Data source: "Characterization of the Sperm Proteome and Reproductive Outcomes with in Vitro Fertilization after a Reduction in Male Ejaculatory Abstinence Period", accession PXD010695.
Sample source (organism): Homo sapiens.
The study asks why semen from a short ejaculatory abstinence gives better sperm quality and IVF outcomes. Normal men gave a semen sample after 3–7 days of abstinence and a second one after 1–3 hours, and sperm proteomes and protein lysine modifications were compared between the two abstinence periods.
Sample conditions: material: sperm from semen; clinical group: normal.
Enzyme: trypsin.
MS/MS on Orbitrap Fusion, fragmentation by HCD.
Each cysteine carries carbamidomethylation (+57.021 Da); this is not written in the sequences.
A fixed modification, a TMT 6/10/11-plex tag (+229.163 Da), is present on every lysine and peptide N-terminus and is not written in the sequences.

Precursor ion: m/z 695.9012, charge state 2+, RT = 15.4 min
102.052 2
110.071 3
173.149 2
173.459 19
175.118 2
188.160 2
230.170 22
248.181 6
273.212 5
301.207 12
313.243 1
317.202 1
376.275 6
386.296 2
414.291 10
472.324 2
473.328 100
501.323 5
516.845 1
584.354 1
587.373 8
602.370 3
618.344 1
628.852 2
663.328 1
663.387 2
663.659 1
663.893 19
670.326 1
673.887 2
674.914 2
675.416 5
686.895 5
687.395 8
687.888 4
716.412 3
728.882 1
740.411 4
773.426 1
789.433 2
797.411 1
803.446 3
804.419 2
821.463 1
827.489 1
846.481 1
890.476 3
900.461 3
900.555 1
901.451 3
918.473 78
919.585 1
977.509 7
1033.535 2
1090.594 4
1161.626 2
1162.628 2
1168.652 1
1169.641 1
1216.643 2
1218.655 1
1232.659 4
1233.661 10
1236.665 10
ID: ALSTNSDPK (99%)
Modified residues: only the fixed ones
Molecular formula: C54[13C]8H105N13[15N]2O20
Calculated monoisotopic mass: 1389.7869 Da
Share of listed intensity explained: 67%
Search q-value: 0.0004
Protein: 3-oxoacyl-[acyl-carrier-protein] synthase, mitochondrial (OXSM, Q9NWU1)
Order taken from the database: none
Fragment matches:
- y2, 473.328
- b7, 918.473
- whole tag, 230.170
- b1, 301.207
- b2, 414.291
- prec-H2O^2 13C, 687.395
- y7, 977.509
- y1, 376.275
- prec-H2O^2, 686.895
- a1, 273.212
- b3, 501.323
- y8, 1090.594
- b7-H2O, 900.461
- b7-NH3, 901.451
- b6, 803.446
- y6, 890.476
- b4, 602.370
- b5, 716.412
- a2, 386.296
- y5, 789.433
- b4-H2O, 584.354